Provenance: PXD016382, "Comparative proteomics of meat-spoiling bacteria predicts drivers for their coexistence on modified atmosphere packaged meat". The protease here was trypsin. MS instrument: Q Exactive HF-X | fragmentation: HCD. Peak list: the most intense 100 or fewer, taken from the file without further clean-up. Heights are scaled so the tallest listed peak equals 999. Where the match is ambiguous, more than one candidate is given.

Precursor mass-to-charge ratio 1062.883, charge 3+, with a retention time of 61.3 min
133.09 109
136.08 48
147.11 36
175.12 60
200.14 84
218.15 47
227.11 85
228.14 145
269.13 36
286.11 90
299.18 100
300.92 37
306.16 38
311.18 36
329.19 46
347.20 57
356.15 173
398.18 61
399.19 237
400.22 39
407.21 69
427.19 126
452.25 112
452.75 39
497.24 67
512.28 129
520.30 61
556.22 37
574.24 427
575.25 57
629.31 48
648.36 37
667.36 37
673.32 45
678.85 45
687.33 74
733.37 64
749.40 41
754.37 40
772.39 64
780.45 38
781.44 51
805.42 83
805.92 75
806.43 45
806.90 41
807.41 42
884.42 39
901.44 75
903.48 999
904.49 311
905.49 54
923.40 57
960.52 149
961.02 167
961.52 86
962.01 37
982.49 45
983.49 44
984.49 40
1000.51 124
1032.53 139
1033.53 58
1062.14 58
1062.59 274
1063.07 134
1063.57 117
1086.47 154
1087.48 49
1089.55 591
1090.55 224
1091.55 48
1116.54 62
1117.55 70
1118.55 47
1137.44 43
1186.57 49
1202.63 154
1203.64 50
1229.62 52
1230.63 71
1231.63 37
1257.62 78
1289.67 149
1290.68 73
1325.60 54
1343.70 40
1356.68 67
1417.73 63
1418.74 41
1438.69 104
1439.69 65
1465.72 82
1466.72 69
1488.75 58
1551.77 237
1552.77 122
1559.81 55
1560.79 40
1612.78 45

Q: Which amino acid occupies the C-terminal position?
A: R, arginine.

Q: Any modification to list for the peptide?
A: No, none.

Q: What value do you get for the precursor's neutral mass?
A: First m/z − 1.00728, then × 3: 3185.627 Da.

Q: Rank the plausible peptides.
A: NLATGSEVEVGEAVGTIAAQSIGEPGTQLTMR
Chance of being right: 99%

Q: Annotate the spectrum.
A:
* 903.48 = y8
* 1089.55 = y10
* 904.49 = y8 isotope
* 1090.55 = y10 isotope
* 1202.63 = y11
* 1289.67 = y12
* 228.14 = b2
* 1032.53 = y9
* 1000.51 = b10
* 452.25 = y8++
* 299.18 = b3
* 227.11 = EP internal
* 200.14 = a2
* 1257.62 = b13
* 901.44 = b9
* 1290.68 = y12 isotope
* 407.21 = y3
* 1356.68 = b14
* 772.39 = b8
* 1417.73 = y13
* 520.30 = y4
* 175.12 = y1
* 1488.75 = y14
* 1033.53 = y9 isotope
* 1559.81 = y15
* 905.49 = y8 2nd isotope
* 1203.64 = y11 isotope
* 1186.57 = b12
* 1091.55 = y10 2nd isotope
* 329.19 = QSI internal
* 673.32 = b7
* 982.49 = b10-H2O
* 983.49 = b10-H2O isotope
* 1418.74 = y13 isotope
* 984.49 = b10-H2O 2nd isotope
* 452.75 = y8++ isotope
* 884.42 = b9-NH3
* 400.22 = b4
* 306.16 = y2
* 648.36 = y5
* 311.18 = QSI-H2O internal
Likely also present: YAYVVALLLNQNDQAVEAK (2+), giving y1 147.11, y2 218.15, y3 347.20, b3 398.18, b4 497.24, y10 1116.54, y11 1229.62